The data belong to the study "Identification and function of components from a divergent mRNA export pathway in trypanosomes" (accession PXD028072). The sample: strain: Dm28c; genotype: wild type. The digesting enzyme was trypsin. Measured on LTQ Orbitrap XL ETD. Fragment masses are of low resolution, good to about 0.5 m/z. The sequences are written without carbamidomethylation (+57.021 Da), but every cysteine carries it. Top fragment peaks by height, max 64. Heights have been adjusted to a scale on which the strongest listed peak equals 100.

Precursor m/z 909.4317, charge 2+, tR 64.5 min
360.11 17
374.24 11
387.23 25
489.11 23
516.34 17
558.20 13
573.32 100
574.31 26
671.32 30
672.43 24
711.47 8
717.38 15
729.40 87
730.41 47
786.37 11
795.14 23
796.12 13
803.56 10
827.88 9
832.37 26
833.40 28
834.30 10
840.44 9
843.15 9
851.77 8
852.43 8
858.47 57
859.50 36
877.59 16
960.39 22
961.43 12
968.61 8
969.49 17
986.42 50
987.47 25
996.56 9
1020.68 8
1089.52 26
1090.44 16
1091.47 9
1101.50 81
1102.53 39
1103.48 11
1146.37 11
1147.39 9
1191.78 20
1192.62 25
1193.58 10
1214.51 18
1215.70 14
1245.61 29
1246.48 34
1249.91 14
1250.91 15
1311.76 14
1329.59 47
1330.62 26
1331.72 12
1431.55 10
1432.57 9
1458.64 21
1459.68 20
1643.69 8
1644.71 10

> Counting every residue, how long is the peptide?
It has 16 residues.

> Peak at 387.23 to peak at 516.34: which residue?
Difference 129.11, in line with glutamate (E) (residue mass 129.04).

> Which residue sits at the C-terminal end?
That is arginine (R).

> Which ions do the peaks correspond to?
573.32 [y5] | 729.40 [y7] | 1101.50 [y10] | 858.47 [y8] | 986.42 [y9] | 1329.59 [y12] | 730.41 [y7 isotope] | 1102.53 [y10 isotope] | 859.50 [y8 isotope] | 1245.61 [b11] | 574.31 [y5 isotope] | 1089.52 [b9] | 832.37 [b7] | 1330.62 [y12 isotope] | 387.23 [y3] | 987.47 [y9 isotope] | 672.43 [y6] | 489.11 [b4] | 960.39 [b8] | 1458.64 [y13] | 1459.68 [y13 isotope] | 1214.51 [y11] | 360.11 [b3] | 516.34 [y4] | 969.49 [y9-NH3] | 1090.44 [b9 isotope] | 717.38 [b6] | 1215.70 [y11 isotope] | 961.43 [b8 isotope] | 1146.37 [b10] | 803.56 [y14^2] | 1431.55 [b13] | 840.44 [y8-H2O] | 1432.57 [b13 isotope] | 1147.39 [b10 isotope] | 1643.69 [b15] | 968.61 [y9-H2O] | 851.77 [y15^2] | 711.47 [y7-H2O]

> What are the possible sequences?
{"DPFES[Formyl]IDQEGVGELVR": 0.90}

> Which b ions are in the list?
b3, b4, b6, b7, b8, b9, b10, b11, b13 and b15.

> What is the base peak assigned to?
The ion at m/z 573.32 is y5, corresponding to the last 5 residues (GELVR), charge 1+.